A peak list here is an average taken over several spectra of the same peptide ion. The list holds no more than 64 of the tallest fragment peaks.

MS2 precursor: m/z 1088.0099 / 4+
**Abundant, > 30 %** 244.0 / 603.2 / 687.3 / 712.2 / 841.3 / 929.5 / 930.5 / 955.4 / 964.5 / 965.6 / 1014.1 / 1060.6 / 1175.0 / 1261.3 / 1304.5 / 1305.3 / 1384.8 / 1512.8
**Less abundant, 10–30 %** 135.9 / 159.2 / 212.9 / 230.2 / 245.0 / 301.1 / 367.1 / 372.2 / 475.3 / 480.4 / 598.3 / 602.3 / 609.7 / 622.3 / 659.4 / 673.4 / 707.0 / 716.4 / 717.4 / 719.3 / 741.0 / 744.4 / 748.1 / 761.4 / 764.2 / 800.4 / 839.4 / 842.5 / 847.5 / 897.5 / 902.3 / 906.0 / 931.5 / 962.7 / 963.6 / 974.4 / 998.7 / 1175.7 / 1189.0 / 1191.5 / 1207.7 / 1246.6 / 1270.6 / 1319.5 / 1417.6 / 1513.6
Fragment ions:
mz,ion
135.9,imm. Y
244.0,y2
475.3,b4
602.3,y5
659.4,a6
673.4,y6
687.3,b6
744.4,y7
800.4,b7
841.3,y8
842.5,y8 isotope
929.5,b8
955.4,y9
1060.6,b9
1270.6,y12
1304.5,b11
1384.8,y13
1417.6,b12
1512.8,y15
1513.6,y15 isotope
Peptide candidates:
#1 VPYDIVLEMDEIN[+0.9840]DDFADTDTVLVIGANDTVNPAAQDDPK (confidence 0.65)
#2 VPYDIVLEMDEINDDFADTDTVLVIGAN[+0.9840]DTVNPAAQDDPK (confidence 0.25)
Species: Escherichia coli

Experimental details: Taxon: Escherichia coli. MS2 fragmentation method: HCD. Fragments were measured at unit resolution, so match them within 0.5 m/z.